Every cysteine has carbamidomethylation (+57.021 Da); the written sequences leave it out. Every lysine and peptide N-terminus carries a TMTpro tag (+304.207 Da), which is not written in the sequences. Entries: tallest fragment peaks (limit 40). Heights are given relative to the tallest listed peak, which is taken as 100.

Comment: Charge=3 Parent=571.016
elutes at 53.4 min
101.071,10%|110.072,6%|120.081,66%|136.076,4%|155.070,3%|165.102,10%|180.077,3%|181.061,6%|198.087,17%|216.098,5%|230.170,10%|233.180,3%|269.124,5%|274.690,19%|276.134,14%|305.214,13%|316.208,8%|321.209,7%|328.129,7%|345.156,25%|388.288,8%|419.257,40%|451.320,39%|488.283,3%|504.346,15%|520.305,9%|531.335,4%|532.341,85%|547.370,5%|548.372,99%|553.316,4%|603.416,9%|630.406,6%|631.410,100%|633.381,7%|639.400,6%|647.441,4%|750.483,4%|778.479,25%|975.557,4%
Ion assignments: y1 = 451.320 | y2 = 548.372 | y2++ = 274.690 | y3 = 647.441 | b1 = 419.257 | b2 = 532.341 | b3 = 631.410 | b4 = 778.479 | b6-H2O = 975.557 | a2 = 504.346 | a3 = 603.416 | a4 = 750.483 | QS-H2O internal = 198.087 | QS internal = 216.098 | FQ internal = 276.134 | IVFQ internal = 488.283 | imm(Q) = 101.071 | imm(F) = 120.081 | whole tag = 305.214
Best candidate: NIVFQSAVPK
Conf.: 0.99
Alternatives: nothing close
Modifications: only the fixed ones; Chemical formula: C67[13C]14H133N15[15N]4O20; Calculated monoisotopic mass: 1710.0325 Da; Bond coverage: 7 of 9; Protein: ADP-ribosylation factor-binding protein GGA1 (GGA1, Q9UJY5); Protein positions: 557-566; Neutral mass: 1710.026 Da

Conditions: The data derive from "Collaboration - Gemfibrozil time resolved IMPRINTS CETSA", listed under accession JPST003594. Source organism: Homo sapiens. Sample conditions: strain: PC3; fraction: 18. The protein sample was treated with trypsin for digestion. MS instrument: Q Exactive | fragmentation: HCD.